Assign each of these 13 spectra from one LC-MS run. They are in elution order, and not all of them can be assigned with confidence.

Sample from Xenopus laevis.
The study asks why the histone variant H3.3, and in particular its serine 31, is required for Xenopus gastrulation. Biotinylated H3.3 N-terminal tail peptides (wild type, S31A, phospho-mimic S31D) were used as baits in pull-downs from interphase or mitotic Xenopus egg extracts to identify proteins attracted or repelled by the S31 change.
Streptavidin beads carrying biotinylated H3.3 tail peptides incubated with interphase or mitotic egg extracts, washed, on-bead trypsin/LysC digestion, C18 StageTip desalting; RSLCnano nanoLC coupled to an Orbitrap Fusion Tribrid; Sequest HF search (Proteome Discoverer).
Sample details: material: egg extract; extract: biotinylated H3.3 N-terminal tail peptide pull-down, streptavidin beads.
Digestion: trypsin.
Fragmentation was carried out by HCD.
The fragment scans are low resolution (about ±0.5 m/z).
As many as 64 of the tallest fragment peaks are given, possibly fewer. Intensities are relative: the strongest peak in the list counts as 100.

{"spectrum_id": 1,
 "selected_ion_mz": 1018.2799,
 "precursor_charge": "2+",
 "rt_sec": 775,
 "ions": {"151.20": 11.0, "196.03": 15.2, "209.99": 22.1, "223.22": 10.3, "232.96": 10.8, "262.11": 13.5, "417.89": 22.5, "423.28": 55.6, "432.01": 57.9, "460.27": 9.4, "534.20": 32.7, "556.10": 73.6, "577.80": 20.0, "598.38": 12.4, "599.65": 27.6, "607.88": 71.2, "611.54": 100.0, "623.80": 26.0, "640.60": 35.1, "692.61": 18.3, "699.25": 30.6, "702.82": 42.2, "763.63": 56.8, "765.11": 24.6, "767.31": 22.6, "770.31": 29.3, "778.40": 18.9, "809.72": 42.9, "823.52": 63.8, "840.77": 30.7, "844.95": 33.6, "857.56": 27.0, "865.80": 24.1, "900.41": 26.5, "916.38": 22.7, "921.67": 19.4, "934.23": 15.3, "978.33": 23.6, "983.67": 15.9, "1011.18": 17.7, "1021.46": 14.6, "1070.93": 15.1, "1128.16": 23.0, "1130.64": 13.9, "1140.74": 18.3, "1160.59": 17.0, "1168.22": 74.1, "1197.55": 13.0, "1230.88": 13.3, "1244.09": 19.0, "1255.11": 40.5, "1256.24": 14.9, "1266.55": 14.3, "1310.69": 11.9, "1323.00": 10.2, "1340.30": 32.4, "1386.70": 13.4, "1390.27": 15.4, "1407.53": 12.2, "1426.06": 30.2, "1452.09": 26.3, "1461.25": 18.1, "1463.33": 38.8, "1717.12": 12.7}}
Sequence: no peptide assigned
Precursor neutral mass: 2034.545 Da

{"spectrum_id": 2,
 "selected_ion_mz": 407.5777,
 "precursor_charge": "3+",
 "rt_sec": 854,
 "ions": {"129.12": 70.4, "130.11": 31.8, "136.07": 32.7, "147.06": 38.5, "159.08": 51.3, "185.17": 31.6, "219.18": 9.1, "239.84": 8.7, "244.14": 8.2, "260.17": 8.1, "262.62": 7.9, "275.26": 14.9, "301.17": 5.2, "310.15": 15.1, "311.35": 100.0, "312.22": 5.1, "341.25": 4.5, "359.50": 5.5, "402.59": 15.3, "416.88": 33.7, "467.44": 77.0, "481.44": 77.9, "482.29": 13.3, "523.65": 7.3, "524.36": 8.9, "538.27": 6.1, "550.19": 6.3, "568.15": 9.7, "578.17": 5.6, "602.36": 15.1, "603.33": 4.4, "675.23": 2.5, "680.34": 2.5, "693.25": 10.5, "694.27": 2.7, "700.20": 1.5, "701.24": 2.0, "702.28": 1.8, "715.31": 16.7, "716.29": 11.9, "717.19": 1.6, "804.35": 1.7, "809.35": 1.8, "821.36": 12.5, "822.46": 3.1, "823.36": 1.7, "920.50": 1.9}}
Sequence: no confident match
Precursor neutral mass: 1219.711 Da

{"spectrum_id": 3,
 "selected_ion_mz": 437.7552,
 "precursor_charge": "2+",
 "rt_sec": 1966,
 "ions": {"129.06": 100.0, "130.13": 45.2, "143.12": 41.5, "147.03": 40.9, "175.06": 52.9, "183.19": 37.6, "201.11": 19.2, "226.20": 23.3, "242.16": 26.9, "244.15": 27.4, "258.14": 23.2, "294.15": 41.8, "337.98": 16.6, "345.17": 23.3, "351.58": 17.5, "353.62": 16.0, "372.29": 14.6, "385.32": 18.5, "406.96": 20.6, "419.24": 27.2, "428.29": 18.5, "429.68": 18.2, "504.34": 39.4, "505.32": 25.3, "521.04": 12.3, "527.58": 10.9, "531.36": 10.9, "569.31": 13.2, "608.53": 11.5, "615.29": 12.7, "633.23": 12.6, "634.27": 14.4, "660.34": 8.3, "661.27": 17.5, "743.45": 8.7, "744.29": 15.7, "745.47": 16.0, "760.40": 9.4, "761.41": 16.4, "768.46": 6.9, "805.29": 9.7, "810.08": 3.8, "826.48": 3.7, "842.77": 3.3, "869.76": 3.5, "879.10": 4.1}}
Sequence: IQEPLFK
Est. probability: 95%
Other contenders: none
Elemental formula: C42H67N9O11 | Calculated monoisotopic mass: 873.4960 Da | Bonds covered: 5 of 6 | Precursor neutral mass: 873.496 Da | Order taken from the database: P4-L5
Marked peaks:
147.03,y_1 +K
294.15,y_2 +F
504.34,y_4 +PL
633.23,y_5 +E
761.41,y_6 +Q
242.16,b_2 +IQ
129.06,y_1-H2O
615.29,y_5-H2O

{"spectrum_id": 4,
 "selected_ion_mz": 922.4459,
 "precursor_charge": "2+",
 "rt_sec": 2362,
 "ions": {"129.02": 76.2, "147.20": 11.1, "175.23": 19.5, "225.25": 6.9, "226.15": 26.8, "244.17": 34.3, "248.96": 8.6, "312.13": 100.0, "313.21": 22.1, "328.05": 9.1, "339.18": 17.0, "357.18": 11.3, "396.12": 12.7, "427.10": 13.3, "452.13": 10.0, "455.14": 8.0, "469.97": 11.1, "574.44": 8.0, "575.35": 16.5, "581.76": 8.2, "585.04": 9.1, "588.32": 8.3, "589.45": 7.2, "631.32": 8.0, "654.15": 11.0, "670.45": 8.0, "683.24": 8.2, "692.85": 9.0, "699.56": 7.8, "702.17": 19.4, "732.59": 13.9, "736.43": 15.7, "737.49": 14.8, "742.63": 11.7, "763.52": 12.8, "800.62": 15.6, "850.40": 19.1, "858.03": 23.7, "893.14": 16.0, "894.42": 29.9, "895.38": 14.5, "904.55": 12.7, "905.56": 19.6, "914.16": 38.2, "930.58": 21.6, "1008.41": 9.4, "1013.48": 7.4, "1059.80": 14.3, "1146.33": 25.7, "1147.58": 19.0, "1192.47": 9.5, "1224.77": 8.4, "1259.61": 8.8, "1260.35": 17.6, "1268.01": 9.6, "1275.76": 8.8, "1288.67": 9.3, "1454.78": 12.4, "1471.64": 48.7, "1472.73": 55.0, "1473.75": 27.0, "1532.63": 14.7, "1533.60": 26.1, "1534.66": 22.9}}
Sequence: (+42.01)-SDKPDLSEVEKFDHR
Est. probability: 99%
Other contenders: none
Elemental formula: C79H122N22O29 | Calculated monoisotopic mass: 1842.8748 Da | Bonds covered: 12 of 14 | Precursor neutral mass: 1842.877 Da | Order taken from the database: S7-E8, K11-F12
Marked peaks:
175.23,y_1 +R
312.13,y_2 +H
427.10,y_3 +D
702.17,y_5 +KF
930.58,y_7 +VE
1146.33,y_9 +SE
1259.61,y_10 +L
1471.64,y_12 +PD
736.43,y_12^2
800.62,y_13^2 +K
858.03,y_14^2 +D
469.97,b_4
585.04,b_5 +D
1013.48,b_9
1532.63,b_13
452.13,b_4-H2O
670.45,a_6
1472.73,y_12+i

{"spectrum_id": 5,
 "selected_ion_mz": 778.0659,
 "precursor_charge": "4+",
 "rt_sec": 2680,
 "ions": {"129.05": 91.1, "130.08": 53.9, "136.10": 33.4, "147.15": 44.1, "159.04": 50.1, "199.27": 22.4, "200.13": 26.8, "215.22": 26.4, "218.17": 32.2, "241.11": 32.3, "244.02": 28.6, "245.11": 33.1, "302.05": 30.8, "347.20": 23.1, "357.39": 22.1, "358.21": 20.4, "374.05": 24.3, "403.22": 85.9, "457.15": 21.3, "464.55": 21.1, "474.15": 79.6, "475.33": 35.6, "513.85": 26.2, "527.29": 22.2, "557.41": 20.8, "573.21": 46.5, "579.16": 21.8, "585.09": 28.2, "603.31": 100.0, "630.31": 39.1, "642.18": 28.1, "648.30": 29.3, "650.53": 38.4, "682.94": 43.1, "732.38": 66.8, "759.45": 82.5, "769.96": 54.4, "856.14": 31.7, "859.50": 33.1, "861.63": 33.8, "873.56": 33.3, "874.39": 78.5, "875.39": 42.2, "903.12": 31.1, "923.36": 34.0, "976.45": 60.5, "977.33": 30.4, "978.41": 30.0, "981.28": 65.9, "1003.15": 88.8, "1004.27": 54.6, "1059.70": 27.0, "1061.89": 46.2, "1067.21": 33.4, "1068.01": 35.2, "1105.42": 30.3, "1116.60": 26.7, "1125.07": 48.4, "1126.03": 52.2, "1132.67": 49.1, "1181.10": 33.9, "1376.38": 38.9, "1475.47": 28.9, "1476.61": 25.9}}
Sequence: DRWDGEDEEEDVKDNWDDEEEAGGAAK
Est. probability: 99%
Other contenders: none
Elemental formula: C127H181N35O57 | Calculated monoisotopic mass: 3108.2341 Da | Bonds covered: 14 of 26 | Precursor neutral mass: 3108.234 Da | Order taken from the database: D1-D4, E8-D11, K13-D17, G23-A25
Marked peaks:
147.15,y_1 +K
218.17,y_2 +A
403.22,y_5 +GGA
474.15,y_6 +A
603.31,y_7 +E
732.38,y_8 +E
976.45,y_10 +DE
573.21,b_4
630.31,b_5 +G
759.45,b_6 +E
874.39,b_7 +D
1376.38,b_11
1475.47,b_12 +V
1125.07,b_18^2
903.12,b_22^3
200.13,y_2-H2O
159.04,imm. W
875.39,b_7+i
977.33,y_10+i
1476.61,b_12+i

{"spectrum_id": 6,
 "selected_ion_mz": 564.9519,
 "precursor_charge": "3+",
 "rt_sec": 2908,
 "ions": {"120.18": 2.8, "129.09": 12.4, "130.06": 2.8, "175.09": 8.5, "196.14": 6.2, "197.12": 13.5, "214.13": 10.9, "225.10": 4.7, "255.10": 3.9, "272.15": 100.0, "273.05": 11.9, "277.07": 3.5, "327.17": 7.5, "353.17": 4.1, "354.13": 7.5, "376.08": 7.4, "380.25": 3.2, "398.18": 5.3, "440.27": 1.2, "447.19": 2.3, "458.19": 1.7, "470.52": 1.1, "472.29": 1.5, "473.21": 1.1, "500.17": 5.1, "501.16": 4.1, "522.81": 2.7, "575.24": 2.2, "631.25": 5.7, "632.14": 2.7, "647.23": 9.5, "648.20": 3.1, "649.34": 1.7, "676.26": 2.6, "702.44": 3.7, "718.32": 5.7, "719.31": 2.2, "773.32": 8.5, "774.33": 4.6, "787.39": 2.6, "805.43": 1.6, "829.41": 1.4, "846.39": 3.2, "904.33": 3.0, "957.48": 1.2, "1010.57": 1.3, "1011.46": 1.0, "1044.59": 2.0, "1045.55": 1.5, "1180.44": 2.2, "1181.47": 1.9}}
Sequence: QIEFMPTKAPYDPR
Est. probability: 90%
Other contenders: none
Elemental formula: C77H117N19O22S | Calculated monoisotopic mass: 1691.8341 Da | Bonds covered: 6 of 13 | Precursor neutral mass: 1691.834 Da | Order taken from the database: Q1-M5, P6-T7, P10-D12
Marked peaks:
175.09,y_1 +R
272.15,y_2 +P
647.23,y_5 +PYD
718.32,y_6 +A
846.39,y_7 +K
1044.59,y_9 +PT
522.81,y_9^2
255.10,y_2-NH3
225.10,b_2-NH3
353.17,b_3-H2O
354.13,b_3-NH3
500.17,b_4-H2O
631.25,b_5-H2O
702.44,b_12-H2O^2
214.13,a_2
120.18,imm. F
632.14,b_5-H2O+i
648.20,y_5+i
719.31,y_6+i
1045.55,y_9+i

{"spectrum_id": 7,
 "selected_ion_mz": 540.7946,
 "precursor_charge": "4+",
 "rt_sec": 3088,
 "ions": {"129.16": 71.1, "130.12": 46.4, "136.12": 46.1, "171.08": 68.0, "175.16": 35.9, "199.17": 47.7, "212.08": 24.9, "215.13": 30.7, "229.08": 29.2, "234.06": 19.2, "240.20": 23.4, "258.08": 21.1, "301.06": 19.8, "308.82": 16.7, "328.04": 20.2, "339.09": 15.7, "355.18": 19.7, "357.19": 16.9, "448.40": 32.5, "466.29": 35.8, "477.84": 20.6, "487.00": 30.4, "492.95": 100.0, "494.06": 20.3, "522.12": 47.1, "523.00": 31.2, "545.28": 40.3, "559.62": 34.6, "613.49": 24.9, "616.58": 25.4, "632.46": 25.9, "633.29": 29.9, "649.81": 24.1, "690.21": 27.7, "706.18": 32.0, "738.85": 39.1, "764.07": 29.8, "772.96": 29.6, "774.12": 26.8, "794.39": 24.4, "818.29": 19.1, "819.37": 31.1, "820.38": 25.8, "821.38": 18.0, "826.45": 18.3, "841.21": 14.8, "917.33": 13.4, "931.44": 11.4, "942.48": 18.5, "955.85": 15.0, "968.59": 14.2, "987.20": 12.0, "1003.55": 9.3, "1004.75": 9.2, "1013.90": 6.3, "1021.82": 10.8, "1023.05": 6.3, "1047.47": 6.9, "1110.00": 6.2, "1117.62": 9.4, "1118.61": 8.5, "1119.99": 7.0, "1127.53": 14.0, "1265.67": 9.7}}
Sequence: no reliable match
Precursor neutral mass: 2159.149 Da

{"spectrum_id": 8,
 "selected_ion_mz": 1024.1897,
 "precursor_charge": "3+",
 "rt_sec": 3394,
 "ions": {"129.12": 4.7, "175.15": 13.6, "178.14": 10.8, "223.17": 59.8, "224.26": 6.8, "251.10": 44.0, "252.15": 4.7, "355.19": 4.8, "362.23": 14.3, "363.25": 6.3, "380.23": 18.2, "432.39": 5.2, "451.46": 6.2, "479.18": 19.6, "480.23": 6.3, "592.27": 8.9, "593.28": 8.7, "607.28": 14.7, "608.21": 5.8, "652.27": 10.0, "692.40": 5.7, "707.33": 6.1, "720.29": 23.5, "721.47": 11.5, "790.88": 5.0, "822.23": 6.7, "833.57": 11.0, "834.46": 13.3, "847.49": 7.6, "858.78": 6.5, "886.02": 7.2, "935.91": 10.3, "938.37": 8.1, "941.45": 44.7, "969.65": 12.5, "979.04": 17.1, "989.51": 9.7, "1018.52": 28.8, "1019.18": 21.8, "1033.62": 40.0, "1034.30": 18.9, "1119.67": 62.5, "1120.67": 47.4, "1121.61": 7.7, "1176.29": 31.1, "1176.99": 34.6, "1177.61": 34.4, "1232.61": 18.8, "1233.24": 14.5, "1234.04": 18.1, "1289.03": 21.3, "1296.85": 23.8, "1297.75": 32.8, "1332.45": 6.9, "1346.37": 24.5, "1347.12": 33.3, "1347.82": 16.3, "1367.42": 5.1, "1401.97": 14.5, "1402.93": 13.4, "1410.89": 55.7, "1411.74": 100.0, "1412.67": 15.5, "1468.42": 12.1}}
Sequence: HIEVQILGDKYGNVVHLYERDCSVQR
Est. probability: 99%
Other contenders: none
Elemental formula: C134H212N40O41S | Calculated monoisotopic mass: 3069.5454 Da | Bonds covered: 12 of 25 | Precursor neutral mass: 3069.547 Da | Order taken from the database: H1-I2, G8-D9, Y11-E19, C22-Q25
Marked peaks:
175.15,y_1 +R
592.27,y_5
707.33,y_6 +D
432.39,y_7^2 +R
969.65,y_16^2
1033.62,y_17^2 +K
1119.67,y_19^2 +GD
1176.29,y_20^2 +L
1232.61,y_21^2 +I
822.23,y_21^3
1346.37,y_23^2 +VQ
1410.89,y_24^2 +E
251.10,b_2 +HI
380.23,b_3 +E
479.18,b_4 +V
607.28,b_5 +Q
720.29,b_6 +I
362.23,b_3-H2O
223.17,a_2
692.40,a_6
833.57,b_15^2 or b_7
1296.85,y_22^2 or b_11
1018.52,prec-H2O^3
480.23,b_4+i
608.21,b_5+i
721.47,b_6+i

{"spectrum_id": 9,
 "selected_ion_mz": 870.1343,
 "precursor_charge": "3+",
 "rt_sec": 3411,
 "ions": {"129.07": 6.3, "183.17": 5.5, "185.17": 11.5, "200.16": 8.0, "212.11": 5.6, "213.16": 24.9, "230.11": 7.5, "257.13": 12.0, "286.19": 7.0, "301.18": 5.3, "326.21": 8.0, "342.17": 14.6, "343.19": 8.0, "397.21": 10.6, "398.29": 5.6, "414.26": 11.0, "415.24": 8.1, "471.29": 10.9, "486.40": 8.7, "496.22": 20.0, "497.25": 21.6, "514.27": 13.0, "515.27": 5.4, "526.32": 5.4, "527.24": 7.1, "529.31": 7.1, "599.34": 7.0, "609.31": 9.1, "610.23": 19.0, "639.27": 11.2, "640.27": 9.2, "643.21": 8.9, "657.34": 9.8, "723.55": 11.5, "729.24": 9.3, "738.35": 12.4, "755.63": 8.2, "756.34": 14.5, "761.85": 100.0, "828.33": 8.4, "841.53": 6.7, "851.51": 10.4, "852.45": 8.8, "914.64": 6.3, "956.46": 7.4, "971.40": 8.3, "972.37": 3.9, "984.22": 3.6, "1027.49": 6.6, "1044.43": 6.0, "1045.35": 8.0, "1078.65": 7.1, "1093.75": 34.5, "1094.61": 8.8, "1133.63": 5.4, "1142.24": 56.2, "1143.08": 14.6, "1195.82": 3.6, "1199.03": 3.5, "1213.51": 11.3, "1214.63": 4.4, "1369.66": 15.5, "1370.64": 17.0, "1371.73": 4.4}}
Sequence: VLLPPGGGSNISFGVGEAQTQQPARK
Est. probability: 90%
Other contenders: none
Elemental formula: C114H186N34O36 | Calculated monoisotopic mass: 2607.3769 Da | Bonds covered: 11 of 25 | Precursor neutral mass: 2607.381 Da | Order taken from the database: V1-L2, G6-F13, G14-V15, G16-E17, T20-Q21, P23-K26
Marked peaks:
471.29,y_4
599.34,y_5 +Q
828.33,y_7 +TQ
956.46,y_8 +Q
1027.49,y_9 +A
514.27,y_9^2
1213.51,y_11 +GE
1369.66,y_13 +GV
1045.35,y_21^2
1093.75,y_22^2 +P
1142.24,y_23^2 +P
761.85,y_23^3
213.16,b_2 +VL
326.21,b_3 +L
129.07,y_1-H2O
286.19,y_2-NH3
185.17,a_2
1214.63,y_11+i

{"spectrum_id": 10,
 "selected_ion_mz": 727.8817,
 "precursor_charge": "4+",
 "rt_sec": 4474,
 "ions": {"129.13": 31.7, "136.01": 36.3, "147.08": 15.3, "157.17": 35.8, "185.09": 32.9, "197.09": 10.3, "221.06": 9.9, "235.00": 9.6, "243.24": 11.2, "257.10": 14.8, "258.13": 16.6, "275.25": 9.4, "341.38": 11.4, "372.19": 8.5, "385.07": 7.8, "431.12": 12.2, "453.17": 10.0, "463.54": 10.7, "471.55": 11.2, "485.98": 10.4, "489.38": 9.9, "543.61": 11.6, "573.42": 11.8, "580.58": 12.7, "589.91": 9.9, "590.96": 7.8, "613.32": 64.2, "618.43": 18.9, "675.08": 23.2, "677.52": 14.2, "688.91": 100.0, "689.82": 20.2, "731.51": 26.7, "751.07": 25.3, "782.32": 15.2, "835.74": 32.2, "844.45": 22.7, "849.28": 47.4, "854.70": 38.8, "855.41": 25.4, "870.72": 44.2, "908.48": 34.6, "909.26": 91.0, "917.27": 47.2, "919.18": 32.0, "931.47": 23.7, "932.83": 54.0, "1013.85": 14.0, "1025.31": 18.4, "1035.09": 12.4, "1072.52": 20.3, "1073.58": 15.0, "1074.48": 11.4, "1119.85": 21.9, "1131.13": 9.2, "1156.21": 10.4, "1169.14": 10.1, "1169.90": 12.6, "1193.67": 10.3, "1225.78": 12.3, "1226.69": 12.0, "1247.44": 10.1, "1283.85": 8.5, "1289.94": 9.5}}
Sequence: unidentified
Precursor neutral mass: 2907.498 Da

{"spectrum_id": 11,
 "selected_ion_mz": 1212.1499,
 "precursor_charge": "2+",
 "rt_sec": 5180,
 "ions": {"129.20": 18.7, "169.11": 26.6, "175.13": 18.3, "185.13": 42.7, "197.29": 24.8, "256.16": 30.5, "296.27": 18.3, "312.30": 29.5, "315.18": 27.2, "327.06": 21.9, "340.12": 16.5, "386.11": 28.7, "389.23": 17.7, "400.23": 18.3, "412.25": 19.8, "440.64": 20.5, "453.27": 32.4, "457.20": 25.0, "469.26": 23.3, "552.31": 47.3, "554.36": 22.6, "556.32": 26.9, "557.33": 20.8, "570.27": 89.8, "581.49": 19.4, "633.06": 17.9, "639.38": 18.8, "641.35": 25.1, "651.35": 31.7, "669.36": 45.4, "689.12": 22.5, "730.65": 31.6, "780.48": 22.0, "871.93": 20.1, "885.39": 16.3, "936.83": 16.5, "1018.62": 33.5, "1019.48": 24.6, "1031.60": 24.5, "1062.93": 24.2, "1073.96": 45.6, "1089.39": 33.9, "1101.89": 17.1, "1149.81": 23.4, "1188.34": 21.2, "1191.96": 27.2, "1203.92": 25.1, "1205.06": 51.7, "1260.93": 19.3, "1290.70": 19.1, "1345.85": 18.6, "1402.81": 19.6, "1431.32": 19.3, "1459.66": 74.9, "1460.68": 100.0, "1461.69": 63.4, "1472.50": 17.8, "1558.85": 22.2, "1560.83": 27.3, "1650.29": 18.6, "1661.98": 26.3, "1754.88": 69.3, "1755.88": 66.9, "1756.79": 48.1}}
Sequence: unidentified
Precursor neutral mass: 2422.285 Da

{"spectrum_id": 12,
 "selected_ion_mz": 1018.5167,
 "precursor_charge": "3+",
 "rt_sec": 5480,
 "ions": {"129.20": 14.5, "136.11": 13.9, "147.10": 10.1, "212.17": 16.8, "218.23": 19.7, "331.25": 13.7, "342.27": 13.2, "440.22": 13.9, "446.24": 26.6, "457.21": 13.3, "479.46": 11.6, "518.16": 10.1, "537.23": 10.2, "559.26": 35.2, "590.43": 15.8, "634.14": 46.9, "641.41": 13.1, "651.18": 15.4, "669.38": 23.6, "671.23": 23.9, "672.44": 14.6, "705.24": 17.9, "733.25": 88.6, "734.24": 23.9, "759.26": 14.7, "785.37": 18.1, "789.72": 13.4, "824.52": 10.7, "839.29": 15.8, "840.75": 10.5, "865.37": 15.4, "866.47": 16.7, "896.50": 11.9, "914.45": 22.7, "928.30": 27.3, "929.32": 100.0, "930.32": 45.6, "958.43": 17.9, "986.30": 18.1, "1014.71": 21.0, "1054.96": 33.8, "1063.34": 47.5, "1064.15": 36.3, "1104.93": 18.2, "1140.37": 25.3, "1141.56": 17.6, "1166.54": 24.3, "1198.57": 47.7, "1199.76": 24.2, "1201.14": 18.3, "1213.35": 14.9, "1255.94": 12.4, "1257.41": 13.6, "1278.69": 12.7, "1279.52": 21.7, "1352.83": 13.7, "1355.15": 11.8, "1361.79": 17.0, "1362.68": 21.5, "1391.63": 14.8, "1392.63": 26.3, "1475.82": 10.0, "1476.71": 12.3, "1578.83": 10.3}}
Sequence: GAGMEIYPGSKCTLIGNGIHHCRDGILIK
Est. probability: 60%
Other contenders: none
Precursor neutral mass: 3052.528 Da
Marked peaks:
147.10,y_1 +K
1054.96,y_9
1361.79,y_12 +GIH
1475.82,y_13 +N
446.24,b_5
559.26,b_6 +I
705.24,b_14^2
1578.83,b_16 +IG
1198.57,b_23^2
641.41,y_6-NH3
1278.69,b_13-NH3
866.47,b_18-H2O^2
129.20,b_2 or y_1-H2O
1166.54,y_22^2 or a_12
136.11,imm. Y

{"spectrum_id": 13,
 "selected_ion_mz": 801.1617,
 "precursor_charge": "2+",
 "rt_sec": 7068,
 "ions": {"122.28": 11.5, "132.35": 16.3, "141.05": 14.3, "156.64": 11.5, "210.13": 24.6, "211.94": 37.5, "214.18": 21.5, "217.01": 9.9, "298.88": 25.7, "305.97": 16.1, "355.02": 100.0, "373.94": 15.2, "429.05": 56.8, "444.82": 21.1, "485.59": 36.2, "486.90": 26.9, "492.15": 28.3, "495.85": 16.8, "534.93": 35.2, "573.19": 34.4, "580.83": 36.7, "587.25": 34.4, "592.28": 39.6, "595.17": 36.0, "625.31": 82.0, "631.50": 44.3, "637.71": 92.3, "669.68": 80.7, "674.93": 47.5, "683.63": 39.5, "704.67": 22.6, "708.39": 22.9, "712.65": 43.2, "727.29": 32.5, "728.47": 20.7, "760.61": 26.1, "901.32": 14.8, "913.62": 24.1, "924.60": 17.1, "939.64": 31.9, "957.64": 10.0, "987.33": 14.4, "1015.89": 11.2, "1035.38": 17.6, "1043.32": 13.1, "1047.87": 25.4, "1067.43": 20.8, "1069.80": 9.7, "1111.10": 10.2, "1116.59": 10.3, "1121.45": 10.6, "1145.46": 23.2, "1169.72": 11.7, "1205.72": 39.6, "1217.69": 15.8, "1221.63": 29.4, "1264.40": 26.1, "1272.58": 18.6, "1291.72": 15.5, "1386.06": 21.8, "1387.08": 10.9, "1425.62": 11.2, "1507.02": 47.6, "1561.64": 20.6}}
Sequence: not identified
Precursor neutral mass: 1600.309 Da